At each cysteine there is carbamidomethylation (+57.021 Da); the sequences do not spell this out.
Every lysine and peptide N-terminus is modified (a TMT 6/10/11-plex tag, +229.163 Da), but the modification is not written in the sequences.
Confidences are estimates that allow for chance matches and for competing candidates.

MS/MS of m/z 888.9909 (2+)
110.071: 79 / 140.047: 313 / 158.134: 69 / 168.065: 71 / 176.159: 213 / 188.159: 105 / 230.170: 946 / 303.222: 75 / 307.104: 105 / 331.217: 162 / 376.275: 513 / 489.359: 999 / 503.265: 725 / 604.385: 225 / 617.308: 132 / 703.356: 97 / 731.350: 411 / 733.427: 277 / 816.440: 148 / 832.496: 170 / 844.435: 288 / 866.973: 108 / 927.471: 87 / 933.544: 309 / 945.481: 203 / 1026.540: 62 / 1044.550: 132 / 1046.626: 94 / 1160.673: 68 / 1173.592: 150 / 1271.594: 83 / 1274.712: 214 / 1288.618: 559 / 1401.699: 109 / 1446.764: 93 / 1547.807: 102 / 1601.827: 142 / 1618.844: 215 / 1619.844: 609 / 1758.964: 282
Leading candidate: TGDNNITVEDLK (0.99)
Modifications: only the fixed ones | Monoisotopic mass: 1775.9671 Da | Precursor error: +0.1 ppm | Share of listed intensity explained: 75% | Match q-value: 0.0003 | Organism: Nematostella vectensis | Measured neutral mass: 1775.967 Da | Stretches of unproven order: G2-D3
Fragment ions:
intact tag 230.170
a1 303.222
b1 331.217
y1 376.275
y2 489.359
b3 503.265
y3 604.385
b4 617.308
a5 703.356
b5 731.350
y4 733.427
a6 816.440
y5 832.496
b6 844.435
b7-H2O 927.471
y6 933.544
b7 945.481
b8-H2O 1026.540
b8 1044.550
y7 1046.626
y8 1160.673
b9 1173.592
b10-NH3 1271.594
y9 1274.712
b10 1288.618
b11 1401.699
y11 1446.764

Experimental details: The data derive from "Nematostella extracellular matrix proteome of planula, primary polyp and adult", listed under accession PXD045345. The analysed material came from Nematostella vectensis. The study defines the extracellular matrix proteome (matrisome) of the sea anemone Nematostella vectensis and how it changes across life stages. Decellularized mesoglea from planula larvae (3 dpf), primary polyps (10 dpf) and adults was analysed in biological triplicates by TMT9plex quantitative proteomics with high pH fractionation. Sample details: material: decellularized mesoglea (extracellular matrix). Proteolysis: trypsin. Acquisition instrument: Q Exactive.